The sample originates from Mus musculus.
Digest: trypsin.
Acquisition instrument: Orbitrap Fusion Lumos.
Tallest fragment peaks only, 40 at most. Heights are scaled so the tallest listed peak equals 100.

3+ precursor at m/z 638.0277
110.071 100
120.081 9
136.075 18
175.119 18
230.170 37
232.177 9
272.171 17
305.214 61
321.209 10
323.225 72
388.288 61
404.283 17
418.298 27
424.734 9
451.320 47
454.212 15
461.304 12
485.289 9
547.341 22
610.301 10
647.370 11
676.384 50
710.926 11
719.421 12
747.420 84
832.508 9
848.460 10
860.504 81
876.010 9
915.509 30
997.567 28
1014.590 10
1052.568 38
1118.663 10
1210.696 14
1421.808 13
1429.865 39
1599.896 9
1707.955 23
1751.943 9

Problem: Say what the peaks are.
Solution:
| m/z | ion |
|---|---|
| 915.509 | y(5) |
| 1052.568 | y(6) |
| 418.298 | b(1) |
| 547.341 | b(2) |
| 676.384 | b(3) |
| 747.420 | b(4) |
| 860.504 | b(5) |
| 997.567 | b(6) |
| 1429.865 | b(7) |
| 1707.955 | b(9) |
| 719.421 | a(4) |
| 832.508 | a(5) |
| 848.460 | int HK(tmtpro)YD |
| 110.071 | imm. H |
| 136.075 | imm. Y |
| 305.214 | tag ion |

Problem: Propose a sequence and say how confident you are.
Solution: (tmtpro)-LEEALHK(tmtpro)YDSV
Assignment confidence: near certain

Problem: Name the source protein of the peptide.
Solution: Sorting nexin-18 (Snx18, Q91ZR2), residues 604 to 614.

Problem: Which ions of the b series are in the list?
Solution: b1, b2, b3, b4, b5, b6, b7 and b9.

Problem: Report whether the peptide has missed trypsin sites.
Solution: Uncut after K7; total 1.

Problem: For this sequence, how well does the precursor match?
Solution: Expected m/z 638.0272; deviation +0.7 ppm.